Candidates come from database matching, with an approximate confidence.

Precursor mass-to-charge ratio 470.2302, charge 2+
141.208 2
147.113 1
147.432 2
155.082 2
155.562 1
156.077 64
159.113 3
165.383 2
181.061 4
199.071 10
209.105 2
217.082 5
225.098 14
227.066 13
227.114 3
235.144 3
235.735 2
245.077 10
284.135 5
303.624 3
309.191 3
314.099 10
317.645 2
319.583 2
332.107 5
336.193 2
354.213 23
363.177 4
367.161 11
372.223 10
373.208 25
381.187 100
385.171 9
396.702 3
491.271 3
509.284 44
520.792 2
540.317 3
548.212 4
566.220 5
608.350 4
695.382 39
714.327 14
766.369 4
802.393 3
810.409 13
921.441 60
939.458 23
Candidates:
#1 EDSVKPGAH - 99%
Theoretical neutral mass: 938.4458 Da
Explained intensity: 61%
Backbone bonds with an ion: 8 of 8
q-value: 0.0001
Taxon: Homo sapiens
Peptide ends: one end was not made by the enzyme
Identified fragments:
  155.082 int(PG)
  156.077 y1
  209.105 y2-H2O
  217.082 a2
  227.066 b2-H2O
  227.114 y2
  245.077 b2
  284.135 y3
  314.099 b3-H2O
  332.107 b3
  354.213 int(KPGA)
  363.177 y4-H2O
  381.187 y4
  396.702 y8-H2O^2
  509.284 y5
  608.350 y6
  695.382 y7
  766.369 b8-H2O
  810.409 y8

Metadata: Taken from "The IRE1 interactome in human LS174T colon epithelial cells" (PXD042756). The analysed material came from Homo sapiens. The sample: strain: LS174T; material: colon epithelial cell line. Digestion: trypsin. What were the spectra measured on? Q Exactive. Fragment peaks have been charge-reduced to 1+ wherever their charge could be determined.